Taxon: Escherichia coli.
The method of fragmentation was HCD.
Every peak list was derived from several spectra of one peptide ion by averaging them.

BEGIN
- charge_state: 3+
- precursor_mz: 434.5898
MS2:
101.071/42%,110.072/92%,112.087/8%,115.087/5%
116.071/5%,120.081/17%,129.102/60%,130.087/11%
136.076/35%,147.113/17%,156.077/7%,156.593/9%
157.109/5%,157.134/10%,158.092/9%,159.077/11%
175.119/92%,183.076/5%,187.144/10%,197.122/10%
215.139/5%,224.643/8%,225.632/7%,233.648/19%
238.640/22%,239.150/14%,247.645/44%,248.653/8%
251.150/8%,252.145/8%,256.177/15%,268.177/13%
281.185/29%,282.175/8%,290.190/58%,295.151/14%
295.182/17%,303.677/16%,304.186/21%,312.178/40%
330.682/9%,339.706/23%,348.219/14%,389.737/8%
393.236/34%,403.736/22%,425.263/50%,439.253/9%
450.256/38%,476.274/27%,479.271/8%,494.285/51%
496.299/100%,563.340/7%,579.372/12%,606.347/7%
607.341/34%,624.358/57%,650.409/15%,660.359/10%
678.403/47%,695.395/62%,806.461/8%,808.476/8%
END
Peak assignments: y1 +R 175.119, y2 +H 312.178, y2^2 156.593, y3 +L 425.263, y4 +A 496.299, y4^2 248.653, y5 +Q 624.358, y6 +A 695.395, y7 +L 808.476, b2 +VR 256.177, b3 +H 393.236, b3^2 197.122, b4 +T 494.285, b4^2 247.645, b5^2 +L 304.186, b6 +A 678.403, b6^2 339.706, b7 +Q 806.461, b7^2 403.736, b8^2 +A 439.253, y1-H2O 157.109, y1-NH3 158.092, y2-NH3 295.151, y4-NH3 479.271, b2-NH3 239.150, b2-NH3^2 120.081, b4-H2O 476.274, b4-H2O^2 238.640, b5-H2O^2 295.182, a6 650.409, int TL-CO 187.144, int TL 215.139, int LH 251.150, Q immonium 101.071, H immonium 110.072, R-NH3 immonium 112.087
Interpretation: VRHTLAQALHR
Probability: 99%
Competing matches: none
Modifications: none; Chemical formula: C56H96N22O14; Bonds covered: 9 of 10; Species: Escherichia coli